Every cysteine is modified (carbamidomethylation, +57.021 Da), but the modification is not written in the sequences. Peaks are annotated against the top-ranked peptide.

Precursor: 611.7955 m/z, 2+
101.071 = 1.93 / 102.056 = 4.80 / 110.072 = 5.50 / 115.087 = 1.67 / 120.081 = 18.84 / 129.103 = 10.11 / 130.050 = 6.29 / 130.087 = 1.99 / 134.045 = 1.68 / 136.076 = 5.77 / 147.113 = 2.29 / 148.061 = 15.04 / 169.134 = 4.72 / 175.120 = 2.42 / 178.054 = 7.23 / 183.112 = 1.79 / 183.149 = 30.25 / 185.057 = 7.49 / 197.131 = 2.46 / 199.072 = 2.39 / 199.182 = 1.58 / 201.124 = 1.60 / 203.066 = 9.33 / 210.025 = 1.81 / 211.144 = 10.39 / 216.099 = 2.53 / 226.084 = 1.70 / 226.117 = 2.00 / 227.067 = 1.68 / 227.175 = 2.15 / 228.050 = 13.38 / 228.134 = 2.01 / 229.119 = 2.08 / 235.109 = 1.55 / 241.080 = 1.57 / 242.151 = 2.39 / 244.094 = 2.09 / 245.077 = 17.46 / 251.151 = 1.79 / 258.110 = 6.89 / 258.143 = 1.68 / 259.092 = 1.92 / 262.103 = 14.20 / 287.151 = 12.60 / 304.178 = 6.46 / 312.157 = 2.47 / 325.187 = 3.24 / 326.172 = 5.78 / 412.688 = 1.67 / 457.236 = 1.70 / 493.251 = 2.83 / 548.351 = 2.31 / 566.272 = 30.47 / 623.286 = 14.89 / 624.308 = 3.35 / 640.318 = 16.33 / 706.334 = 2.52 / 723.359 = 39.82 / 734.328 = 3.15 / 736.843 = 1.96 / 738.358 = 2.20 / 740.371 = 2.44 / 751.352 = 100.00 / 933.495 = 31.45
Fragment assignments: y1 +E 148.061 | y2 +N 262.103 | b2 +FR 304.178 | b4 +FD 566.272 | b5 +G 623.286 | b6 +Q 751.352 | y1-18 130.050 | y2-18 244.094 | y2-17 245.077 | b2-17 287.151 | b6-17 734.328 | a6 723.359 | internal PI-28 183.149 | internal PI 211.144 | internal QP 226.117 | internal IN 228.134 | internal PIN 325.187 | Q immonium 101.071 | E immonium 102.056 | F immonium 120.081
Proposed peptide: FRFDGQPINE (confidence 0.99)
PTMs: none
Elemental formula: C55H79N15O17
Calculated mass: 1221.5778 Da
Precursor mass error: -1.1 ppm
Matched intensity: 64%
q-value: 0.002
Peptide ends: one end was not made by the enzyme

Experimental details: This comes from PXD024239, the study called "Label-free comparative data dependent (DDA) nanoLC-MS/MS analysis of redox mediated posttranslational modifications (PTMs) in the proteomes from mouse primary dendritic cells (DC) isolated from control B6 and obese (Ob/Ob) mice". Species of origin: Mus musculus. Protease for the digest: trypsin. The measurements were made on Q Exactive HF.